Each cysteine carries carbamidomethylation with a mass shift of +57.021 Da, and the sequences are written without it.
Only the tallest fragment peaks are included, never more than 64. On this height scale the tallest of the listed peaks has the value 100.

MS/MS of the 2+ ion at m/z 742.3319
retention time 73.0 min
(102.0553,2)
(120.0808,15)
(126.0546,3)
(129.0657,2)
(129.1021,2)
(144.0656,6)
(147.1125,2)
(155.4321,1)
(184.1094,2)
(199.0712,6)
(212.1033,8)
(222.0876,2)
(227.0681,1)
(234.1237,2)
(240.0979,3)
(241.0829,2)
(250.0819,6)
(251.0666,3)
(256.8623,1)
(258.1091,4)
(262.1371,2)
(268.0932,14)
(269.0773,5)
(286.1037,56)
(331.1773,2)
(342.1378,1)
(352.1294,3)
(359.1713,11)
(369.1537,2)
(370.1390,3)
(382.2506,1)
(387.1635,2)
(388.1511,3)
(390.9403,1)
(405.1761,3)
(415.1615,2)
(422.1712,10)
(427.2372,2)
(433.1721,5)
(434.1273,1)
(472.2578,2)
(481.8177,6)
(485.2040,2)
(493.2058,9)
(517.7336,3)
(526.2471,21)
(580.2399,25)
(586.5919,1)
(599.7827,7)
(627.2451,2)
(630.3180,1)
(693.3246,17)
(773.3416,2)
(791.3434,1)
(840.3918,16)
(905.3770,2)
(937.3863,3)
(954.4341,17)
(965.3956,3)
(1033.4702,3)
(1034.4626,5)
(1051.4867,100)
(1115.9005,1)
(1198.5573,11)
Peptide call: [Acetyl]-ENFPNFLSACDK (confidence 99%)
Calculated monoisotopic mass: 1482.6449 Da | Precursor error: +2.9 ppm | Neutral mass: 1482.649 Da | Order taken from the database: E1-N2
Fragment annotation: 102.0553 is immonium E, 120.0808 is immonium F, 129.1021 is y1-H2O, 144.0656 is a1, 147.1125 is y1, 184.1094 is int PN-CO, 212.1033 is int PN, 258.1091 is a2, 262.1371 is y2, 268.0932 is b2-H2O, 269.0773 is b2-NH3, 286.1037 is b2, 359.1713 is int NFP, 405.1761 is a3, 415.1615 is b3-H2O, 422.1712 is y3, 433.1721 is b3, 472.2578 is int PNFL, 493.2058 is y4, 517.7336 is y9-NH3++, 526.2471 is y9++, 580.2399 is y5, 599.7827 is y10++, 627.2451 is b5-NH3, 693.3246 is y6, 791.3434 is b6, 840.3918 is y7, 954.4341 is y8, 1033.4702 is y9-H2O, 1034.4626 is y9-NH3, 1051.4867 is y9, 1198.5573 is y10

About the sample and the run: The biological source of the sample is Homo sapiens. Proteins were subjected to digestion with trypsin. Fragmentation mode: HCD.